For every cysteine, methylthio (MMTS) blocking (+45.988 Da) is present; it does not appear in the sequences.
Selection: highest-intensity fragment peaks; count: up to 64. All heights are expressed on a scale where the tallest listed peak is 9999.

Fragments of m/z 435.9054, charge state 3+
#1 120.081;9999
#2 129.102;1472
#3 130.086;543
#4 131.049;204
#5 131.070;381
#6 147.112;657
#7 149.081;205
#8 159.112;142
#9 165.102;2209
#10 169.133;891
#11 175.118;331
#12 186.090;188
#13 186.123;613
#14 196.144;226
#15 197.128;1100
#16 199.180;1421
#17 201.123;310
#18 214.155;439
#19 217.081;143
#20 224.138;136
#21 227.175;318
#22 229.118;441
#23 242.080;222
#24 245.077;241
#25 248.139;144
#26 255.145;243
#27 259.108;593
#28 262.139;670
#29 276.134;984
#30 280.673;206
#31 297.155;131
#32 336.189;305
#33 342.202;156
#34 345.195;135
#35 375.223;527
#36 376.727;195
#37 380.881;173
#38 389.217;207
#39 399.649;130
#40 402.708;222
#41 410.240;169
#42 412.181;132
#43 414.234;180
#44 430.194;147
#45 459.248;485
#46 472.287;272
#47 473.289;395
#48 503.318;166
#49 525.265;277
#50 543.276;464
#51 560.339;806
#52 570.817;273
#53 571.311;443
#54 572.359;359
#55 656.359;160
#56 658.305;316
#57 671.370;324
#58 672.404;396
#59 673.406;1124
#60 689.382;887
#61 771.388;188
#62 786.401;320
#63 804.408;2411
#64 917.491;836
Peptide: FQLLDEGKLDK 0.99
Mods: none
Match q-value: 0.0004
Species: Marchantia polymorpha
Neutral mass: 1304.694 Da
Cleavage: one end was not made by the enzyme
Peaks accounted for: 120.081 Imm-F, 804.408 y7, 129.102 y1-H2O, 199.180 int LL-CO, 276.134 b2, 689.382 y6, 917.491 y8, 560.339 y5, 262.139 y2, 147.112 y1, 186.123 int GK, 259.108 b2-NH3, 130.086 y1-NH3, 375.223 y3, 459.248 y8++, 571.311 y10-NH3++, 229.118 int LD, 671.370 y6-H2O, 786.401 y7-H2O, 227.175 int LL, 201.123 int LD-CO, 336.189 y6-H2O++, 570.817 y10-H2O++, 245.077 int DE, 402.708 y7++, 389.217 b3, 280.673 y5++, 414.234 int GKLD, 503.318 y4, 342.202 int LLD, 430.194 int DEGK, 248.139 a2, 217.081 int DE-CO, 345.195 y6++

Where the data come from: The sample under study is from Marchantia polymorpha. The peptides result from digestion with trypsin. The peptide ions were fragmented by HCD; the mass spectrometer was Orbitrap Exploris 480.